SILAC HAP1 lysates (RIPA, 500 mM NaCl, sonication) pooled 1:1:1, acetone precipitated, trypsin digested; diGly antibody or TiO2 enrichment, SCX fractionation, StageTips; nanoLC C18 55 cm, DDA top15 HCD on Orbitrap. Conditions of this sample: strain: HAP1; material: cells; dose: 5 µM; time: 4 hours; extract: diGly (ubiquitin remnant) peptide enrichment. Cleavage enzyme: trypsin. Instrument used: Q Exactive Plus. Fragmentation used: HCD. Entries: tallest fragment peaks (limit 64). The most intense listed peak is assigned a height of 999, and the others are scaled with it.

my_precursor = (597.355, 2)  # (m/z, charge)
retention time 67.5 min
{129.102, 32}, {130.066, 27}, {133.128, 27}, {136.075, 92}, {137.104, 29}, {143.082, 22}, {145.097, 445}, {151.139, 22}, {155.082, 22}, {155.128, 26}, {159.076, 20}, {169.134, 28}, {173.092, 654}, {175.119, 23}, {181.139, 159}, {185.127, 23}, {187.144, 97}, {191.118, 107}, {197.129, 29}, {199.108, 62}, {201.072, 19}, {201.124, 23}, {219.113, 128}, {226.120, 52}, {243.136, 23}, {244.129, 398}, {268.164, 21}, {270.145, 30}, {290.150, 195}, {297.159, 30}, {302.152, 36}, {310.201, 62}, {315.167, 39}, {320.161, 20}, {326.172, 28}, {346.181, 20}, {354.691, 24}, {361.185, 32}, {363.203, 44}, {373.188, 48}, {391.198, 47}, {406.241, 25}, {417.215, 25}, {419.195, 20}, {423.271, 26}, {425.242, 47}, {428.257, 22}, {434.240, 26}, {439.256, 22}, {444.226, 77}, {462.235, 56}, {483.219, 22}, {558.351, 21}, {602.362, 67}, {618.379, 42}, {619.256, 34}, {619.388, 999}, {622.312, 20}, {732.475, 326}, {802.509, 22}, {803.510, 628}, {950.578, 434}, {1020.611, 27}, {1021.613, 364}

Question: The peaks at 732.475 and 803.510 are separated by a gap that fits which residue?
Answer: A difference of 71.035 is observed; it matches alanine (A), residue mass 71.037.

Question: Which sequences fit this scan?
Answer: TAAFALPVLER[Label:13C(6)], 99%

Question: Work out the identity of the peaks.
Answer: y5 (619.388); b2 (173.092); y7 (803.510); a2 (145.097); y8 (950.578); b3 (244.129); y9 (1021.613); y6 (732.475); internal-AAF (290.150); y1 (181.139); internal-AF (219.113); internal-AF-CO (191.118); b5-H2O (444.226); y5-NH3 (602.362); y5++ (310.201); b5 (462.235); b3-H2O (226.120); b4-H2O (373.188); b4 (391.198); a4 (363.203); internal-AAFA (361.185); internal-PV (197.129); internal-PV-CO (169.134); y3 (423.271); a5 (434.240); y3-NH3 (406.241); internal-AL (185.127); internal-LE (243.136); internal-PVLE (439.256); b2-H2O (155.082); internal-AA (143.082)

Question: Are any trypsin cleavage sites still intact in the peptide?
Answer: No site was missed.

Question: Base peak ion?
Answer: m/z 619.388 is identified as y5, representing the last 5 residues (PVLER), charge 1+.

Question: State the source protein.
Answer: Probable ATP-dependent RNA helicase DDX27 (DDX27, Q96GQ7), residues 238 to 248.

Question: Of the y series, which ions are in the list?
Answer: y1, y3, y5, y6, y7, y8 and y9.